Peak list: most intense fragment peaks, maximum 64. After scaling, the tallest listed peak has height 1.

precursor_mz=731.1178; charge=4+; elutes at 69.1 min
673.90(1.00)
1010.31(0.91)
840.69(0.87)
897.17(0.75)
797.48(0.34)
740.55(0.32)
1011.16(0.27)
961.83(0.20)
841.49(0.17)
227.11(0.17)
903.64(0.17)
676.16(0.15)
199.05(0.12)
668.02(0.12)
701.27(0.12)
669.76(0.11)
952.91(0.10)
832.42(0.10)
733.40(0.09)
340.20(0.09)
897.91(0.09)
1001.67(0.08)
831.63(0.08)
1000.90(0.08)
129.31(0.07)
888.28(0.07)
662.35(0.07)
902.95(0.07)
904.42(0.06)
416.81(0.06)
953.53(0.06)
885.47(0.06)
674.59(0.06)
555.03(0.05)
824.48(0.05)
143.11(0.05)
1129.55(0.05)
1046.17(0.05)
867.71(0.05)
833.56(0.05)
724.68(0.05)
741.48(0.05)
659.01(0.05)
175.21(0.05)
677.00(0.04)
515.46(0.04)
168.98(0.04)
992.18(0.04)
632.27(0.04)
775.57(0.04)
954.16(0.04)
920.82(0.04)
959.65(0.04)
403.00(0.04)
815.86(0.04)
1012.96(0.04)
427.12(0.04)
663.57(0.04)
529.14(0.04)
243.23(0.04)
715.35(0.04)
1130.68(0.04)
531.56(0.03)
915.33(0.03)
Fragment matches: {"y1 +R": 175.21, "y11^2": 676.16, "y12^2 +E": 740.55, "y14^2 +SL": 840.69, "y15^2 +I": 897.17, "y16^2 +E": 961.83, "y17^2 +P": 1010.31, "y17^3": 673.90, "b8": 832.42, "b9 +A": 903.64, "y14-H2O^2": 831.63, "y17-H2O^3": 668.02, "y8 or y16-H2O^2": 952.91, "b8+i": 833.56}
ID: GIKTEGDMAPEISLENQRPAEFVFSR [99%]
Modifications: none
Chemical formula: C127H201N35O42S
Calculated mass: 2920.4389 Da
Explained intensity: 58%
Cleavages seen: 8 of 25
From protein: Adenosyl-hopene transferase HpnH (hpnH, A0A1S1P3Y7)
Organism: Methylorubrum extorquens
Precursor neutral mass: 2920.442 Da
Order not shown by the fragments: G1-M8, S13-L14, N16-S25

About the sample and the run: Sampled organism(s): Methylorubrum extorquens PA1. Protease: trypsin. The spectra come from Orbitrap Fusion, and fragmentation was by HCD. MS2 resolution: low (0.5 m/z tolerance).